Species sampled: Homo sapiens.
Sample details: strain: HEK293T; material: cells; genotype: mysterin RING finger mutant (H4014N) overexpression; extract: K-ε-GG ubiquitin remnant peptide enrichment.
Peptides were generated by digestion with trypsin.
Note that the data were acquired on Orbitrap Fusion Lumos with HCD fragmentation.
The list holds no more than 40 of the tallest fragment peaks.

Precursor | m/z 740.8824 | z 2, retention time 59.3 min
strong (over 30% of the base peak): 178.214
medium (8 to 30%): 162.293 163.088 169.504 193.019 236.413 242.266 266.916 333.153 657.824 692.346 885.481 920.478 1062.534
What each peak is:
m/z 692.346: y6+
m/z 885.481: b7-NH3+
m/z 1062.534: y8+
Candidate sequences:
1) SLAFQK[GG]LGMESR, 0.60